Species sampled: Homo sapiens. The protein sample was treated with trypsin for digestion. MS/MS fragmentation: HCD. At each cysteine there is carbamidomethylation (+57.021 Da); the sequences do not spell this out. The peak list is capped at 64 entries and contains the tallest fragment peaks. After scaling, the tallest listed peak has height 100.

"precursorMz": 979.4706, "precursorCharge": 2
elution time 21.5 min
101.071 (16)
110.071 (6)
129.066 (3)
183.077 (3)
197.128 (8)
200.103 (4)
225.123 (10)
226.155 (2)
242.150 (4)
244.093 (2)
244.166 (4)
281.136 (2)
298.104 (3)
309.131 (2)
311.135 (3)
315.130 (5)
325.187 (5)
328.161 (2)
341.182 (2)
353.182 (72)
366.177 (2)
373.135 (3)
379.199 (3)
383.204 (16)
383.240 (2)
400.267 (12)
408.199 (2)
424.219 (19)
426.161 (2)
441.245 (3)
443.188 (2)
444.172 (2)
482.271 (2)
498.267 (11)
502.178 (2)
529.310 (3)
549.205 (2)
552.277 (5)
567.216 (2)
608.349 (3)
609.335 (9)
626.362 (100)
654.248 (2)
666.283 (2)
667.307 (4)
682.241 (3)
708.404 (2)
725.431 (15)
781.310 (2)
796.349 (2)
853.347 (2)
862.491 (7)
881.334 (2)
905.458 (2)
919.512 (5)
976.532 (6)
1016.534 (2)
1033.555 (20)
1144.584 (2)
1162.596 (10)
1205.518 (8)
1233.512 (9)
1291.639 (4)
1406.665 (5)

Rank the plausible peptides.
[Gln->pyro-Glu]-QLQAQDEEGGGHVPERPK (very high, 99%)

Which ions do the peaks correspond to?
101.071 (Q immonium) | 110.071 (H immonium) | 197.128 (a2) | 200.103 (int(QA)) | 225.123 (b2) | 226.155 (y2-18) | 242.150 (int(LQ)) | 244.093 (int(QD)) | 244.166 (y2) | 309.131 (int(GGGH)) | 315.130 (int(AQD)) | 325.187 (a3) | 328.161 (int(QAQ)) | 353.182 (b3) | 373.135 (int(QDE)) | 383.204 (int(PER)) | 383.240 (y3-17) | 400.267 (y3) | 424.219 (b4) | 441.245 (int(LQAQ)) | 443.188 (int(QAQD)) | 444.172 (int(AQDE)) | 482.271 (int(VPER)) | 502.178 (int(QDEE)) | 529.310 (y4) | 552.277 (b5) | 608.349 (y5-18) | 609.335 (y5-17) | 626.362 (y5) | 667.307 (b6) | 708.404 (y6-17) | 725.431 (y6) | 796.349 (b7) | 862.491 (y7) | 919.512 (y8) | 976.532 (y9) | 1016.534 (y10-17) | 1033.555 (y10) | 1144.584 (y11-18) | 1162.596 (y11) | 1205.518 (a12) | 1233.512 (b12) | 1291.639 (y12) | 1406.665 (y13)

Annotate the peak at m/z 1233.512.
The peak at m/z 1233.512 is the ion b12, which here means the first 12 residues (QLQAQDEEGGGH), charge 1+.

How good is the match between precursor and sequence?
The theoretical m/z is 979.4718, which gives an error of -1.2 ppm.

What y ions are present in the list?
y2, y3, y4, y5, y6, y7, y8, y9, y10, y11, y12 and y13.